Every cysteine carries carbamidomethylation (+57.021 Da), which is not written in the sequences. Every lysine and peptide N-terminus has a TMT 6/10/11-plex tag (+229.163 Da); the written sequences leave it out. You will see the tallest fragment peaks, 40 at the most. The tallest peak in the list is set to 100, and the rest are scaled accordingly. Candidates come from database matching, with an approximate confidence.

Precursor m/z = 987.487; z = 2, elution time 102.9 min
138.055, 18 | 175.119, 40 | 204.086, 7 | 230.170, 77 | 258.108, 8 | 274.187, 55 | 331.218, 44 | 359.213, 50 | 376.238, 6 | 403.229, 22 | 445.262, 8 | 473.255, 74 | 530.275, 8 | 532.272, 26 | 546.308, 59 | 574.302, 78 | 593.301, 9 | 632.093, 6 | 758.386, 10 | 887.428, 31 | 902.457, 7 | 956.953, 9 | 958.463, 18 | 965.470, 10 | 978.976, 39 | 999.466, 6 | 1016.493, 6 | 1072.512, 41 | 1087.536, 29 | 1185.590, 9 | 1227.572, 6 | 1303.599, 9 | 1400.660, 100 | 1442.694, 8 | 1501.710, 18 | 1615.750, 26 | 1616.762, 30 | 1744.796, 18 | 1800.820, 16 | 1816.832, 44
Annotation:
175.119: y1
230.170: intact tag
258.108: int. QE
274.187: y2
331.218: a1
359.213: b1
403.229: y3
445.262: a2
473.255: b2
532.272: y4
546.308: a3
574.302: b3
758.386: b5
887.428: b6
902.457: y7
958.463: b7
978.976: prec-NH3++
999.466: y8-NH3
1016.493: y8
1072.512: b8
1087.536: y9
1185.590: b9
1303.599: y11
1400.660: y12
1442.694: b11
1501.710: y13
1615.750: y14
1616.762: y14 13C
Peptide matches:
1. ENTPSEANLQEEEVR: very high
Mods: only the fixed ones
Molecular formula: C78[13C]4H133N22[15N]O33
Calculated mass: 1972.9541 Da
Explained intensity: 86%
Backbone bonds with an ion: 13 of 14
Taxon: Homo sapiens
Observed mass: 1972.959 Da
Order not fixed by the main ion series: Q10-E11

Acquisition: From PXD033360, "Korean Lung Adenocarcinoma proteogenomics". The biological source of the sample is Homo sapiens. Experimental condition: material: lung tissue; clinical group: never-smoker lung adenocarcinoma without EGFR or ALK alteration; extract: tryptic peptides, high-pH reversed-phase fraction, global proteome; fraction: 10. Enzyme used for proteolysis: trypsin. MS/MS on Q Exactive, fragmentation by HCD.